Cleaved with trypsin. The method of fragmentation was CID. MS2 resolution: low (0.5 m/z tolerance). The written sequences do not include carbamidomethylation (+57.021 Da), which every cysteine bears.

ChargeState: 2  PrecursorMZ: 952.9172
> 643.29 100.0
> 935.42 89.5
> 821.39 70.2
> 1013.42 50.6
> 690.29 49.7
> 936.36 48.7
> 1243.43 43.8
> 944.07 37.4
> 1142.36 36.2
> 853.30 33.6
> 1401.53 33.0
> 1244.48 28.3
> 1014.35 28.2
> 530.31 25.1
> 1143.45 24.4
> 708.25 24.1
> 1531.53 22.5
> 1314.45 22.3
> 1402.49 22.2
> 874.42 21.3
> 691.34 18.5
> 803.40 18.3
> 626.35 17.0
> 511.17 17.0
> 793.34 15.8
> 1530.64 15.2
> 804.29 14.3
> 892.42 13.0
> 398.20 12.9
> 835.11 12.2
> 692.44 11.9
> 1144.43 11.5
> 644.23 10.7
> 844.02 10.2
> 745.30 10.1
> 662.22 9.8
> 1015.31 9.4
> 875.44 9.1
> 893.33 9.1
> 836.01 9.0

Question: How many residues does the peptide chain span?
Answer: Number of residues: 17.

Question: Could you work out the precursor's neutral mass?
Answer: It comes to 1903.820 Da, via (m/z − 1.00728) × 2.

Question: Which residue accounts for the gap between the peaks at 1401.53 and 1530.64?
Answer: The observed gap, 129.11, agrees with the residue mass of glutamate (E), 129.04.

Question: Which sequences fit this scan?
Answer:
  FAGVESATECYCGNALR | high

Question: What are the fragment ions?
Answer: y5+ = 530.31, y6+ = 690.29, y7+ = 853.30, y8+ = 1013.42, y9+ = 1142.36, y10+ = 1243.43, y11+ = 1314.45, y12+ = 1401.53, y13+ = 1530.64, y15++ = 844.02, b7+ = 662.22, b9+ = 892.42, b8-H2O+ = 745.30, b9-H2O+ = 874.42, precursor-H2O++ = 944.07, y6+ M+1 = 691.34, b9-H2O+ M+1 = 875.44, b9+ M+1 = 893.33, y8+ M+1 = 1014.35, y9+ M+1 = 1143.45, y10+ M+1 = 1244.48, y12+ M+1 = 1402.49

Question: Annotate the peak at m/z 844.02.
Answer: At m/z 844.02 the ion is y15++, which denotes the last 15 residues (GVESATECYCGNALR), charge 2+.

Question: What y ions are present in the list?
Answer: y5, y6, y7, y8, y9, y10, y11, y12, y13 and y15.

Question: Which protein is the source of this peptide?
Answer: Plasminogen (A0A8W8I5I6), residues 180 to 196 (shared; other genes: 1).

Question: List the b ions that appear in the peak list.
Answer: b7 and b9.